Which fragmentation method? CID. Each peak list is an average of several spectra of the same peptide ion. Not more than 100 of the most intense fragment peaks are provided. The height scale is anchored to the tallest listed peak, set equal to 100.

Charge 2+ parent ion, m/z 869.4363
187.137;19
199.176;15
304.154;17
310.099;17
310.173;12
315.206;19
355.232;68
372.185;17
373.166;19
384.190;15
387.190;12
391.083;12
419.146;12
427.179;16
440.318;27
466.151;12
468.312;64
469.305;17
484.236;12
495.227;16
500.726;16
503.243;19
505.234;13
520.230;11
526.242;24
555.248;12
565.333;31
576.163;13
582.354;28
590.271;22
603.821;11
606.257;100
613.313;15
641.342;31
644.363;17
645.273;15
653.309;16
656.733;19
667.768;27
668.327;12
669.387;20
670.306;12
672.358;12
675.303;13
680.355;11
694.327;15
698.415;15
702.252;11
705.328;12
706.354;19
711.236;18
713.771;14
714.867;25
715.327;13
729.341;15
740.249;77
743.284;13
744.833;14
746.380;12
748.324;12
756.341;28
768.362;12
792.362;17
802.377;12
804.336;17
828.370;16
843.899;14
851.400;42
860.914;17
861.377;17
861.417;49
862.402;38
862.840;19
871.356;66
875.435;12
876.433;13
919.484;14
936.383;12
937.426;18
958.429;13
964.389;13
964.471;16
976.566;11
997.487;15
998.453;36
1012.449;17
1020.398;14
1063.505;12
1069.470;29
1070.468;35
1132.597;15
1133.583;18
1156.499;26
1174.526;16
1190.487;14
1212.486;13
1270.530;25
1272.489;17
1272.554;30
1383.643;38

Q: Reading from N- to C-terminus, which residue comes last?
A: Lysine, i.e. K.

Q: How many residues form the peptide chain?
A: Length: 16 residues.

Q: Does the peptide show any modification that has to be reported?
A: No, none to report.

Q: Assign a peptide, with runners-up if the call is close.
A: LLQINSGGYSVSEQDK (confidence 99%)

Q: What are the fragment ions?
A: 199.176 = a2; 355.232 = b3; 372.185 = y3-H2O; 373.166 = y3-NH3; 440.318 = a4; 468.312 = b4; 526.242 = y10-H2O^2; 565.333 = b5-NH3; 582.354 = b5; 606.257 = y5; 669.387 = b6; 705.328 = y6; 756.341 = y14^2; 792.362 = y7; 860.914 = p-NH3^2; 937.426 = y8-H2O; 1012.449 = y9; 1069.470 = y10; 1070.468 = y10 M+1; 1132.597 = b11; 1133.583 = b11 M+1; 1156.499 = y11; 1270.530 = y12; 1383.643 = y13

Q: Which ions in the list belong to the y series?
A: y5, y6, y7, y9, y10, y11, y12, y13 and y14.

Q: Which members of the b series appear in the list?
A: b3, b4, b5, b6 and b11.

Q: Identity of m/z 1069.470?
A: m/z 1069.470 is due to y10, that is, the last 10 residues (GGYSVSEQDK), charge 1+.